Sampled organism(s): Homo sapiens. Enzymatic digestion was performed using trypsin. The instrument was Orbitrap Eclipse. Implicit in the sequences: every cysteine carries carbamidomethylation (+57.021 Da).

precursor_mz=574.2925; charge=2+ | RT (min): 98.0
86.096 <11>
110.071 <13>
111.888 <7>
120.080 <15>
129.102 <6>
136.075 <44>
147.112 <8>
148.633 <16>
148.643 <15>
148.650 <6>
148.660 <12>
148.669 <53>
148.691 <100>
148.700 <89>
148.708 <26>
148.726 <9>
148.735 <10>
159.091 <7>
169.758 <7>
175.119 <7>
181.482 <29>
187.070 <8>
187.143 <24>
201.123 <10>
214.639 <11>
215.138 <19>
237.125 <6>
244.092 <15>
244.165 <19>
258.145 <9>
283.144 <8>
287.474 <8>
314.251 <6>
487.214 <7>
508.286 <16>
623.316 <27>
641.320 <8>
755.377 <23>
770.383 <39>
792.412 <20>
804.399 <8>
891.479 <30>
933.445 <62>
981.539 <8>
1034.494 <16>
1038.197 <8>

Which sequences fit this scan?
LTYFDSVFR
Estimated confidence: almost certain

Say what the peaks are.
| m/z | ion |
|---|---|
| 175.119 | y1 +R |
| 508.286 | y4 +SVF |
| 623.316 | y5 +D |
| 770.383 | y6 +F |
| 933.445 | y7 +Y |
| 1034.494 | y8 +T |
| 215.138 | b2 +LT |
| 187.143 | a2 |
| 86.096 | L/I immonium |
| 120.080 | F immonium |
| 136.075 | Y immonium |

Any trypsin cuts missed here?
None.